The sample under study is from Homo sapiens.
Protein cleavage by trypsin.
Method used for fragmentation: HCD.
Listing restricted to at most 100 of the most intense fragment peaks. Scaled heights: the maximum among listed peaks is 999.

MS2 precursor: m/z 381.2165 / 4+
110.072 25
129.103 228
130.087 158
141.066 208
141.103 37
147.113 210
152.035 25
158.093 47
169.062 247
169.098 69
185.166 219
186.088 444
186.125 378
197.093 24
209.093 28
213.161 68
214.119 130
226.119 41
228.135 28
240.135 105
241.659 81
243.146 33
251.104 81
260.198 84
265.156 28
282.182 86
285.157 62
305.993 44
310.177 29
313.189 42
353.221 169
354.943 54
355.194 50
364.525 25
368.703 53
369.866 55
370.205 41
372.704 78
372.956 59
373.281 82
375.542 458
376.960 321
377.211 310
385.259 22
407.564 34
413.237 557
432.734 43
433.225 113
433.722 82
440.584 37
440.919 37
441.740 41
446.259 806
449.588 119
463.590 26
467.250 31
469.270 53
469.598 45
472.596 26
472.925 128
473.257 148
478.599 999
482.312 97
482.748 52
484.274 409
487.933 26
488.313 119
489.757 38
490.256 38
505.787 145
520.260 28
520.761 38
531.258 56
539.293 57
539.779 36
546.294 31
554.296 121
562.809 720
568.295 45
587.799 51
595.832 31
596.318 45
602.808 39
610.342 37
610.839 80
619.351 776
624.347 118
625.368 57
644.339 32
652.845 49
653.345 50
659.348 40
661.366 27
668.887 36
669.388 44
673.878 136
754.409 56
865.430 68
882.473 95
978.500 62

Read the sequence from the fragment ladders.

The precursor ion (m/z 381.2165, charge 4+) has a neutral mass of 1520.837 Da.

Starting from water plus a proton (19.018), the y series reads from the C-terminus:
y1 147.113: +128.095 = K
y2 260.198: +113.085 = L/I
y3 373.281: +113.083 = L/I
y4 488.313: +115.032 = D
y5 625.368: +137.055 = H
y6 754.409: +129.041 = E
y7 882.473: +128.064 = Q
From the last y ion to the intact peptide (MH+): 639.37 = a gap, not read here

Reading the b ions from the N-terminus, with a proton (1.007) as the start:
b2 186.088: +185.081 = a gap that may be A + N, or G + Q (this step gives no order)
b3 285.157: +99.069 = V

From b 285.157, y 882.473 and the neutral mass: 355.22 = a gap, not read here

Putting the steps together: (185.081 Da)V(355.22 Da)QEHDLLK. This is not a full sequence. L is written for L/I.

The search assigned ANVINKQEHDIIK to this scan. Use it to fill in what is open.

AN accounts for the 185.081 gap (calc. 185.080).
INK accounts for the 355.22 gap (calc. 355.222).
Total: 1520.831 Da calculated, 1520.837 Da from the precursor.

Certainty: near certain
Identified fragments:
- 446.26: y11 3+
- 619.35: y10 2+
- 562.81: y9 2+
- 413.24: y10 3+
- 375.54: y9 3+
- 186.09: b2
- 484.27: y12 3+
- 186.13: NV-CO internal
- 376.96: p-NH3 4+
- 377.21: p-NH3 4+ isotope
- 169.06: b2-NH3
- 129.10: y1-H2O
- 185.17: VI-CO internal
- 147.11: y1
- 130.09: y1-NH3
- 505.79: y8 2+
- 214.12: NV internal
- 554.30: y9-NH3 2+
- 488.31: y4
- 433.23: y7-NH3 2+
- 882.47: y7
- 260.20: y2
- 373.28: y3
- 610.84: y10-NH3 2+
- 213.16: VI internal
- 285.16: b3
- 625.37: y5
- 754.41: y6
- 368.70: y6-H2O 2+
- 158.09: a2
- 669.39: y11 2+ isotope
- 432.73: y7-H2O 2+
- 313.19: y5 2+
- 441.74: y7 2+
- 610.34: y10-H2O 2+
- 668.89: y11 2+
- 243.15: NK internal
- 310.18: y10 4+
- 228.14: IN internal
- 110.07: immonium H